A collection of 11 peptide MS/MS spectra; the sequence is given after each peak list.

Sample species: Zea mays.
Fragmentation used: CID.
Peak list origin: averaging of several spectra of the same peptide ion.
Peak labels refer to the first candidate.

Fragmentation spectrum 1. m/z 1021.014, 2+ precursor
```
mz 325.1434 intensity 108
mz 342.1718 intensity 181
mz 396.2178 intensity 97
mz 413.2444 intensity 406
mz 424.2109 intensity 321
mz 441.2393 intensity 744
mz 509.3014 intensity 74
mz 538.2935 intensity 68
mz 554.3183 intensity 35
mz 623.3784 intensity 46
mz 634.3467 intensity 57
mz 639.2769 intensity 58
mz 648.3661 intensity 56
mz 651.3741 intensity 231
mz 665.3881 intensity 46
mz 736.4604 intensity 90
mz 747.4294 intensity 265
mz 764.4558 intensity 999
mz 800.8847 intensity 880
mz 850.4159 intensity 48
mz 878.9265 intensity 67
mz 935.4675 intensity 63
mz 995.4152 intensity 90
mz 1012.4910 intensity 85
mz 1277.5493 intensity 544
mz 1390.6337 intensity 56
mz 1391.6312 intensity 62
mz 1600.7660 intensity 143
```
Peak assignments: 325.1434 is b4-NH3+ | 342.1718 is b4+ | 396.2178 is int(LPGQ) | 413.2444 is a5+ | 424.2109 is b5-NH3+ | 441.2393 is b5+ | 538.2935 is b6+ | 623.3784 is a7+ | 634.3467 is b7-NH3+ | 639.2769 is y11++ | 651.3741 is b7+ | 736.4604 is a8+ | 747.4294 is b8-NH3+ | 764.4558 is b8+ | 800.8847 is y14++ | 850.4159 is y15++ | 878.9265 is y16++ | 935.4675 is y17++ | 995.4152 is y8+ | 1012.4910 is precursor-NH3++ | 1277.5493 is y11+ | 1390.6337 is y12+ | 1391.6312 is y12+ 13C | 1600.7660 is y14+
Candidates:
- GNLGVPLLPGQGC[Carbamidomethyl]SFYSFK - probable, 90%
Molecular formula: C94H141N23O26S | Share of listed intensity explained: 96%

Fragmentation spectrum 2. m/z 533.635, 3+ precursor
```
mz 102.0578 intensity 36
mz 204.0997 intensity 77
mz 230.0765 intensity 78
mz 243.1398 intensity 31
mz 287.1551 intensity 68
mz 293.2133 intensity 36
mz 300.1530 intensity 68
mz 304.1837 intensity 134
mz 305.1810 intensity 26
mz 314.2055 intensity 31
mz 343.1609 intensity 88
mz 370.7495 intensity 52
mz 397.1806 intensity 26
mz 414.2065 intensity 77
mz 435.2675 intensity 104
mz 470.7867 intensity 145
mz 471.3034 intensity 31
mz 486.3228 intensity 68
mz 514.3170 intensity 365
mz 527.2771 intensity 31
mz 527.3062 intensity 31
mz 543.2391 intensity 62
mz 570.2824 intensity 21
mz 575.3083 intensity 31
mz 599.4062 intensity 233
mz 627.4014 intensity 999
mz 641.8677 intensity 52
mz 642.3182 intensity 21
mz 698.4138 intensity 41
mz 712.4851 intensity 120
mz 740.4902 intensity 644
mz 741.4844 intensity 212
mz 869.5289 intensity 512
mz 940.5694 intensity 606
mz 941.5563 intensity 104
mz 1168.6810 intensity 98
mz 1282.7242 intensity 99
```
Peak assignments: 102.0578 is immonium E | 204.0997 is y2+ | 230.0765 is int(DN) | 243.1398 is int(LE) | 287.1551 is b2-NH3+ | 300.1530 is y3-NH3+ | 304.1837 is b2+ | 314.2055 is b5++ | 343.1609 is int(LDN) | 370.7495 is b6++ | 414.2065 is y4-NH3+ | 435.2675 is b7++ | 470.7867 is b8++ | 486.3228 is a4+ | 514.3170 is b4+ | 599.4062 is a5+ | 627.4014 is b5+ | 641.8677 is b11++ | 642.3182 is y6-NH3+ | 698.4138 is b12++ | 712.4851 is a6+ | 740.4902 is b6+ | 741.4844 is b6+ 13C | 869.5289 is b7+ | 940.5694 is b8+ | 1168.6810 is b10+ | 1282.7242 is b11+
Candidates:
- FRPILLEALDNLNA - secure, 99%
Molecular formula: C73H119N19O21 | Share of listed intensity explained: 93%

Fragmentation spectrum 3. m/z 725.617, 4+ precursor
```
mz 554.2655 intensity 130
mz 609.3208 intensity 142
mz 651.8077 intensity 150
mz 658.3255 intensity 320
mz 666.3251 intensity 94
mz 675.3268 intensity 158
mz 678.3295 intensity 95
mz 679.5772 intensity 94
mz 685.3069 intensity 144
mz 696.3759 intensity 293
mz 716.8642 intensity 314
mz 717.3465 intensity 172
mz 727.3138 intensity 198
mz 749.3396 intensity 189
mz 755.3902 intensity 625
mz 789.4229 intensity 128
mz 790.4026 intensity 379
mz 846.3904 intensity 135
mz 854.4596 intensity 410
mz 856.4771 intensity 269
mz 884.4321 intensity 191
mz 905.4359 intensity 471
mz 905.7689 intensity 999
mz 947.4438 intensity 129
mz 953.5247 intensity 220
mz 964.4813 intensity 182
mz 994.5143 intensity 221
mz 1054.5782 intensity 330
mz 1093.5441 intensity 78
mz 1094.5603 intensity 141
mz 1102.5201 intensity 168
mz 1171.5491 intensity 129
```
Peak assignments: 609.3208 is y11++ | 651.8077 is b12-H2O++ | 658.3255 is int(PIYHF) | 696.3759 is b6+ | 716.8642 is y13++ | 755.3902 is y7+ | 790.4026 is y14++ | 854.4596 is y8+ | 884.4321 is y16++ | 905.4359 is y24+++ | 905.7689 is y24+++ 13C | 953.5247 is y9+ | 1054.5782 is y10+ | 1102.5201 is y20++
Candidates:
- GKPIYHFMGTSTFSQYTVVHDVSVAK - probable, 90%
Molecular formula: C133H199N33O38S | Share of listed intensity explained: 65% | Taxon: Zea mays

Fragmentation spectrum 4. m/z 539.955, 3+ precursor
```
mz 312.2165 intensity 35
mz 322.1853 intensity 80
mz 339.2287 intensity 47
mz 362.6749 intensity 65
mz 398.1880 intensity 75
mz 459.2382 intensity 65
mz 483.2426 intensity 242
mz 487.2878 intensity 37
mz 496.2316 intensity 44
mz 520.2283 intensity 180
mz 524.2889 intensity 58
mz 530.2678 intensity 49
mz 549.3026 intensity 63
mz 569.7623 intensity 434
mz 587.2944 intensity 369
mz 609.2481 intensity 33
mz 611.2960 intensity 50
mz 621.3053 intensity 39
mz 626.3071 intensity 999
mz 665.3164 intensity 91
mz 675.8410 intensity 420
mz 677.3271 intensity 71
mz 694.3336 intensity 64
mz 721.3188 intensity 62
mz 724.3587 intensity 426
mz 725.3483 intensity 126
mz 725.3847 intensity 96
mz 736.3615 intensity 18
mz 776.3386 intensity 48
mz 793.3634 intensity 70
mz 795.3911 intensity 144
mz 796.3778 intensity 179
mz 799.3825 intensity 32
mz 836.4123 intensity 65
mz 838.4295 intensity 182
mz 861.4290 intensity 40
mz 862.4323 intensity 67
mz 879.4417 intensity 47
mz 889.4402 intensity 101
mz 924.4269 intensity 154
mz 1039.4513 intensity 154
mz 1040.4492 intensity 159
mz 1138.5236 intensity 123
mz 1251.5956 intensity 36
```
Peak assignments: 322.1853 is y2+ | 362.6749 is y6++ | 398.1880 is y7++ | 459.2382 is y3+ | 483.2426 is y13+++ | 520.2283 is y9++ | 530.2678 is y4+ | 569.7623 is y10++ | 587.2944 is y5+ | 626.3071 is y11++ | 675.8410 is y12++ | 724.3587 is y6+ | 795.3911 is y7+ | 924.4269 is y8+ | 1039.4513 is y9+ | 1040.4492 is y9+ 13C | 1138.5236 is y10+ | 1251.5956 is y11+
Candidates:
- GIPVIVDEAHGAHFR - secure, 99%
Molecular formula: C73H112N22O20 | Share of listed intensity explained: 70%

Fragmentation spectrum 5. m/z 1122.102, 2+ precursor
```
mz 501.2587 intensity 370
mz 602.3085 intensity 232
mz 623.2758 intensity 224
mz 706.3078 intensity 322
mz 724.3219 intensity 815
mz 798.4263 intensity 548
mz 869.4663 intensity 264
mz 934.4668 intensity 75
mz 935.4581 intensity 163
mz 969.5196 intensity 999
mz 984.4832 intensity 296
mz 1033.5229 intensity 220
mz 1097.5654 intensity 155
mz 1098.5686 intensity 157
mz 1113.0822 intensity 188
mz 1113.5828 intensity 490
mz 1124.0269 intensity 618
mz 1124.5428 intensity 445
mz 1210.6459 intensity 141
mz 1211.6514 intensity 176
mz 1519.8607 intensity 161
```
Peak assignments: 501.2587 is y4+ | 602.3085 is y5+ | 623.2758 is b6+ | 706.3078 is b7-H2O+ | 724.3219 is b7+ | 798.4263 is y7+ | 869.4663 is y8+ | 934.4668 is b9+ | 969.5196 is y18++ | 984.4832 is y9+ | 1033.5229 is b10+ | 1097.5654 is y10+ | 1098.5686 is y10+ 13C | 1113.0822 is precursor-H2O++ | 1113.5828 is precursor-NH3++ | 1210.6459 is y11+ | 1211.6514 is y11+ 13C | 1519.8607 is y14+
Candidates:
- FGTPGYTPIVLIDAPVTPQEK - secure, 99%
Molecular formula: C105H163N23O31 | Share of listed intensity explained: 83%

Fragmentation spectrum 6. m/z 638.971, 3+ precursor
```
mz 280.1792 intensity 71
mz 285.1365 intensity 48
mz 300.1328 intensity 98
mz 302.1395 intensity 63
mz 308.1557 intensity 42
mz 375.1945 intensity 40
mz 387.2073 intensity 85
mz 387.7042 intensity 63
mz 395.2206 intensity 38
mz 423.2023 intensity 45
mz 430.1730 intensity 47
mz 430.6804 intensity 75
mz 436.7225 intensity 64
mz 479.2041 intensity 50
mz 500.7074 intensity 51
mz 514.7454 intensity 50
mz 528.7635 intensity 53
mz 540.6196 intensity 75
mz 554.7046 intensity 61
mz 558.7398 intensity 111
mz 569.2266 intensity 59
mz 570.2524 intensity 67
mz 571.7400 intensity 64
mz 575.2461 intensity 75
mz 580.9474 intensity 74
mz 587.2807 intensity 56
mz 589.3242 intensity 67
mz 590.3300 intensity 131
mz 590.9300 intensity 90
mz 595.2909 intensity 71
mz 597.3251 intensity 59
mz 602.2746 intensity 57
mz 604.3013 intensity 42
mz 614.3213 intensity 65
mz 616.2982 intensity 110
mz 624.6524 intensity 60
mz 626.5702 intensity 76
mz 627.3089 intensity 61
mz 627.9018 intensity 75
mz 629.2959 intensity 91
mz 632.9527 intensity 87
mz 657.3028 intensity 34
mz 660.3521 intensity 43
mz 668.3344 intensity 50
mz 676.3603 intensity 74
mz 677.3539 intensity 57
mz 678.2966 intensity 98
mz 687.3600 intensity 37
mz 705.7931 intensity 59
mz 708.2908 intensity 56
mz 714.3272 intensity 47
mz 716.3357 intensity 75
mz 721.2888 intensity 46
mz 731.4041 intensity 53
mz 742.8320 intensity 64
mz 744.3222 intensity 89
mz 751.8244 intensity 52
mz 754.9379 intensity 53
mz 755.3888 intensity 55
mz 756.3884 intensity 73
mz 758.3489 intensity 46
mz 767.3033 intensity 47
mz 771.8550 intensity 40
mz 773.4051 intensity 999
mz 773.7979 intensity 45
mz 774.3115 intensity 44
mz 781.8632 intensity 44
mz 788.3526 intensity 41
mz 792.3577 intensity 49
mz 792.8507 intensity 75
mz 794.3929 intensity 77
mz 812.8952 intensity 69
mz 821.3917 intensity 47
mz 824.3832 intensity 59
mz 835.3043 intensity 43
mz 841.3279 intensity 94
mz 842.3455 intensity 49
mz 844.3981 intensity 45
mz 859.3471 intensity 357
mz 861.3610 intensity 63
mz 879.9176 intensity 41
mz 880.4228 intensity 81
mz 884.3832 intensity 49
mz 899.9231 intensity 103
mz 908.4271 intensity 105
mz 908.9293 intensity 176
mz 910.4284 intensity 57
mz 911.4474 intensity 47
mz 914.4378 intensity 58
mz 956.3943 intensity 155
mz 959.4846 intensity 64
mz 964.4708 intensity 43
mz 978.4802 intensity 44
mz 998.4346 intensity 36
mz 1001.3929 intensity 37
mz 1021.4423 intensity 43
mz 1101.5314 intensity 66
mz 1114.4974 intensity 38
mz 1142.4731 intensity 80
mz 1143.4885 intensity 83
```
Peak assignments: 387.2073 is y8++ | 387.7042 is y8++ 13C | 430.1730 is b8++ | 528.7635 is y10++ | 570.2524 is b5+ | 571.7400 is b10++ | 589.3242 is y6+ | 632.9527 is precursor-H2O+++ | 668.3344 is int(PWPSIS) | 676.3603 is y7+ | 677.3539 is y7+ 13C | 716.3357 is a7+ | 744.3222 is b7+ | 755.3888 is y8-H2O+ | 756.3884 is y8-NH3+ | 773.4051 is y8+ | 841.3279 is b8-H2O+ | 842.3455 is b8-H2O+ 13C | 859.3471 is b8+ | 956.3943 is b9+ | 959.4846 is y9+ | 1142.4731 is b10+ | 1143.4885 is b10+ 13C
Candidates:
- GHIDFSSDPWPSISNGAK - secure, 99%
Molecular formula: C85H123N23O28 | Share of listed intensity explained: 38%

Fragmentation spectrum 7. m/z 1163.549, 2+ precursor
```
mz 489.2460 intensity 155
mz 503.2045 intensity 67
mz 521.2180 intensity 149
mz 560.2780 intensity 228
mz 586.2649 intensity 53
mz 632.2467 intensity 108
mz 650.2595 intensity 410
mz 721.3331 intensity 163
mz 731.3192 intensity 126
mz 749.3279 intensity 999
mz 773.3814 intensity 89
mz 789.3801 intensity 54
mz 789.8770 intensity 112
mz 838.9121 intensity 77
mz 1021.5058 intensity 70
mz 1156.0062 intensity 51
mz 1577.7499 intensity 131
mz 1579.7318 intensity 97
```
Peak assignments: 489.2460 is y4+ | 503.2045 is b4-H2O+ | 521.2180 is b4+ | 560.2780 is y5+ | 632.2467 is b5-H2O+ | 650.2595 is b5+ | 721.3331 is a6+ | 731.3192 is b6-H2O+ | 749.3279 is b6+ | 773.3814 is y7+ | 789.3801 is y15++ | 838.9121 is y16++ | 1021.5058 is y9+ | 1577.7499 is y15+
Candidates:
- EEYVEVPSDSGITFNVAPNMK - probable, 90%
Molecular formula: C102H156N24O36S | Share of listed intensity explained: 90% | Taxon: Zea mays

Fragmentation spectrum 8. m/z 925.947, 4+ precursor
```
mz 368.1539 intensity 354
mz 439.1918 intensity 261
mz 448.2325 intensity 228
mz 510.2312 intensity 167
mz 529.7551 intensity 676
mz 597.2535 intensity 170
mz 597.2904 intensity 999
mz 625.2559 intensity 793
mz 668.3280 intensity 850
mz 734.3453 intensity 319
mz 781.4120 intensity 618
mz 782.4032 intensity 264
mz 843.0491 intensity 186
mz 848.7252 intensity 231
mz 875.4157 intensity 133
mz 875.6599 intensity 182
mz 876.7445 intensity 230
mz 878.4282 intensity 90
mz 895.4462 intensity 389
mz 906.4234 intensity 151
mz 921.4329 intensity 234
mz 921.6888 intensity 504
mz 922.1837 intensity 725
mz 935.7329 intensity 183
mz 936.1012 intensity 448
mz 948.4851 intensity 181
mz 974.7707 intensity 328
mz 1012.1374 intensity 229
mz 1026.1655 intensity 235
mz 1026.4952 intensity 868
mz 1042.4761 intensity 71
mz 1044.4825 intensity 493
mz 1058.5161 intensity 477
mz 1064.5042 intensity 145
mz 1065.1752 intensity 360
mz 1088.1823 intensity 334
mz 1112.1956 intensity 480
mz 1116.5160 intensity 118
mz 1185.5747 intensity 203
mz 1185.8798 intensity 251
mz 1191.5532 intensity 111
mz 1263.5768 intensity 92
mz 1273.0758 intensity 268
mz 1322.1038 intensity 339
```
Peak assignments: 368.1539 is b3+ | 439.1918 is b4+ | 448.2325 is y8++ | 510.2312 is b5+ | 529.7551 is y9++ | 597.2535 is a6+ | 597.2904 is y5+ | 625.2559 is b6+ | 668.3280 is y6+ | 734.3453 is y20+++ | 781.4120 is y7+ | 782.4032 is y7+ 13C | 848.7252 is b25+++ | 875.4157 is y16-H2O++ | 878.4282 is y8-NH3+ | 895.4462 is y8+ | 921.4329 is precursor-H2O++++ | 921.6888 is precursor-NH3++++ | 936.1012 is b27+++ | 1026.1655 is y29+++ | 1042.4761 is b21-H2O++ | 1058.5161 is y9+ | 1064.5042 is y30+++ | 1088.1823 is y31+++ | 1116.5160 is b11+ | 1263.5768 is b25-H2O++ | 1322.1038 is b26++
Candidates:
- FGYAADPSGLHIVGDAHPQAPEPDTVYNLAPSEHK - probable, 90%
Molecular formula: C166H242N44O53 | Share of listed intensity explained: 64%

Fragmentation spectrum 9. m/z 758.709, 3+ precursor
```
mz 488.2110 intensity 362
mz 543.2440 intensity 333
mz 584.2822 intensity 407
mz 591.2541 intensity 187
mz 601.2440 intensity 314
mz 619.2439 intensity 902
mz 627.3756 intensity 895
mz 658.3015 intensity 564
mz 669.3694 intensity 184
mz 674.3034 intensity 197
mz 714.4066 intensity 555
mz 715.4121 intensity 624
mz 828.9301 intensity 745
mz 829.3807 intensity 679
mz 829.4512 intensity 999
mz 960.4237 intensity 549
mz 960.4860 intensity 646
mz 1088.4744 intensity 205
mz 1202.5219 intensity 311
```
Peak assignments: 488.2110 is b4+ | 584.2822 is int(PLMQN) | 591.2541 is a5+ | 601.2440 is b5-H2O+ | 619.2439 is b5+ | 627.3756 is y5+ | 714.4066 is y6+ | 829.3807 is b7+ | 960.4237 is b8+ | 1088.4744 is b9+ | 1202.5219 is b10+
Candidates:
- EIMNMPLMQNLMNSPELIR - probable, 90%
Molecular formula: C96H164N26O29S4 | Share of listed intensity explained: 56%

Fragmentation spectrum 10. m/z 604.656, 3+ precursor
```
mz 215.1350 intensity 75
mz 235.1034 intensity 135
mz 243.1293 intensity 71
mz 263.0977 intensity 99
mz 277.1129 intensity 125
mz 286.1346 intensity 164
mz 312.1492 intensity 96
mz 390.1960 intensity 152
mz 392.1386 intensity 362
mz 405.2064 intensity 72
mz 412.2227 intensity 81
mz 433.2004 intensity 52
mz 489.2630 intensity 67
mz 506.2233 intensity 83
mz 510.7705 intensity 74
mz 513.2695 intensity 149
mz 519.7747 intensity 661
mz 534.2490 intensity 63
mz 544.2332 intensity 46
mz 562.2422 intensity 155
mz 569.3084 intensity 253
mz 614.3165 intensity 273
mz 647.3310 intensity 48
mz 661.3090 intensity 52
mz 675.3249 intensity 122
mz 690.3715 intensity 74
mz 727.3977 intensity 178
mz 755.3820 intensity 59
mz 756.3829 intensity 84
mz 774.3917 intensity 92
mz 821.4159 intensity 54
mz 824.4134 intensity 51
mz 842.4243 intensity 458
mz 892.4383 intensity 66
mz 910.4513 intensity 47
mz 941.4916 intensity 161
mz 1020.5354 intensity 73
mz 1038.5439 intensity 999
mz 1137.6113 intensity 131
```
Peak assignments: 215.1350 is int(LT) | 235.1034 is int(DF-CO) | 243.1293 is int(EI) | 263.0977 is int(DF) | 277.1129 is int(FE) | 286.1346 is b3+ | 312.1492 is int(PVD) | 390.1960 is int(FEI) | 392.1386 is int(DFE) | 405.2064 is a4+ | 412.2227 is y4+ | 433.2004 is b4+ | 489.2630 is int(FEIV) | 510.7705 is y10-H2O++ | 513.2695 is y5+ | 519.7747 is y10++ | 534.2490 is a5+ | 544.2332 is b5-H2O+ | 562.2422 is b5+ | 569.3084 is y11++ | 614.3165 is y6+ | 647.3310 is a6+ | 675.3249 is b6+ | 690.3715 is y13++ | 727.3977 is y7+ | 756.3829 is b7-H2O+ | 774.3917 is b7+ | 821.4159 is y15++ | 824.4134 is y8-H2O+ | 842.4243 is y8+ | 941.4916 is y9+ | 1020.5354 is y10-H2O+ | 1038.5439 is y10+ | 1137.6113 is y11+
Candidates:
- GLDFEIVPVDLTTGAHK - secure, 99%
Molecular formula: C82H130N20O26 | Share of listed intensity explained: 95% | Taxon: Zea mays

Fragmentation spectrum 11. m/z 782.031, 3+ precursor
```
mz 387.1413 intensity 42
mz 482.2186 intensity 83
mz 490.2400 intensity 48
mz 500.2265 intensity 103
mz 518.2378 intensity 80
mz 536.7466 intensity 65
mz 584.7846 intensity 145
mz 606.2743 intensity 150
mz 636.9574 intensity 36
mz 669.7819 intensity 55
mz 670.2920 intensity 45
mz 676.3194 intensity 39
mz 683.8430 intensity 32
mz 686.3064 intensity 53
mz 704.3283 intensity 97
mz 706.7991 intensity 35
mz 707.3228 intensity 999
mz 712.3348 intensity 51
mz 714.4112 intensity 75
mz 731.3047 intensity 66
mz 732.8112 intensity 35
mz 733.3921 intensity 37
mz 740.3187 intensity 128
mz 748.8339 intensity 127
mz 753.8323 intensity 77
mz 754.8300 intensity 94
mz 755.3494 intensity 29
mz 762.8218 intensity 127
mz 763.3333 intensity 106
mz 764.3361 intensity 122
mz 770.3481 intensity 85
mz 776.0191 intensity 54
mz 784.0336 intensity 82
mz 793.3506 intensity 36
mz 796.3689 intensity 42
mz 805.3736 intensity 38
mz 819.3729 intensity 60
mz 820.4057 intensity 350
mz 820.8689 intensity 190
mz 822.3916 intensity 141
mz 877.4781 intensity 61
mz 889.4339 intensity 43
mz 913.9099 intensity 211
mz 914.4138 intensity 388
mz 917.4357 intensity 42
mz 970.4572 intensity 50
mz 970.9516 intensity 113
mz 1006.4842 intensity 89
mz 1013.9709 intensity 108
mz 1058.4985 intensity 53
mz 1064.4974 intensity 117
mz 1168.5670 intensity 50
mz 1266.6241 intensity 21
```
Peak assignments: 387.1413 is b4-H2O+ | 490.2400 is a5+ | 500.2265 is b5-H2O+ | 518.2378 is b5+ | 606.2743 is y5+ | 669.7819 is b11++ | 670.2920 is b11++ 13C | 676.3194 is a6+ | 686.3064 is b6-H2O+ | 704.3283 is b6+ | 707.3228 is y6+ | 753.8323 is b12-H2O++ | 762.8218 is b12++ | 763.3333 is b12++ 13C | 776.0191 is precursor-H2O+++ | 819.3729 is b13++ | 820.4057 is y7+ | 820.8689 is y13++ | 889.4339 is a8+ | 913.9099 is y14++ | 914.4138 is y14++ 13C | 917.4357 is b8+ | 970.4572 is y15++ | 970.9516 is y15++ 13C | 1006.4842 is y8+ | 1013.9709 is y16++ | 1064.4974 is b9+
Candidates:
- ESTSLWGRFC[Carbamidomethyl]NWITSTENR - secure, 99%
Molecular formula: C101H150N30O33S | Share of listed intensity explained: 68% | Taxon: Zea mays